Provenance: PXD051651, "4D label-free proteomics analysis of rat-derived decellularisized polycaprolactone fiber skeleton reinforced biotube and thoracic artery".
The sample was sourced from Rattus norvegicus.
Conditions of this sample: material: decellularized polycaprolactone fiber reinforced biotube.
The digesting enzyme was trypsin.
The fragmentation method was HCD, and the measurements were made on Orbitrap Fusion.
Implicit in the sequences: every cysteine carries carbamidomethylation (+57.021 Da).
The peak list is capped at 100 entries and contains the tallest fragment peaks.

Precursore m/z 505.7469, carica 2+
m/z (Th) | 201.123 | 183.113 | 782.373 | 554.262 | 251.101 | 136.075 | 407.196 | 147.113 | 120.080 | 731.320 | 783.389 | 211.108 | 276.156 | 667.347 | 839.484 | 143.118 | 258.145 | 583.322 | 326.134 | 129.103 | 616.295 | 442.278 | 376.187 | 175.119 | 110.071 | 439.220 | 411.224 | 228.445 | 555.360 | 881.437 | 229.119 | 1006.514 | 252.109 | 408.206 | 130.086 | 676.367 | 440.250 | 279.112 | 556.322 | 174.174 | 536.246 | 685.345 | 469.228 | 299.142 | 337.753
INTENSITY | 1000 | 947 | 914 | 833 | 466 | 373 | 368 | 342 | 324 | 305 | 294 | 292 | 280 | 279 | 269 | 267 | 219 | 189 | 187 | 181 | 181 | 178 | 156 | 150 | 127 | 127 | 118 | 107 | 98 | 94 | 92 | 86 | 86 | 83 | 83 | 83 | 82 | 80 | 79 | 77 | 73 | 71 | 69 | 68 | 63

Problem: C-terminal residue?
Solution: Residue: lysine (K).

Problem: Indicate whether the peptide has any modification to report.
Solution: No, there is none to report.

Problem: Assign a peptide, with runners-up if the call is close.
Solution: {"EVDLFMEK": "high"}

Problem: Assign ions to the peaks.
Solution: 147.113 y1 | 276.156 y2 | 407.196 y3 | 554.262 y4 | 667.347 y5 | 782.373 y6 | 881.437 y7 | 229.119 b2 | 129.103 y1-H2O | 130.086 y1-NH3 | 258.145 y2-H2O | 536.246 y4-H2O | 211.108 b2-H2O | 326.134 b3-H2O | 439.220 b4-H2O | 201.123 a2 | 376.187 internal-DLF | 120.080 Imm-F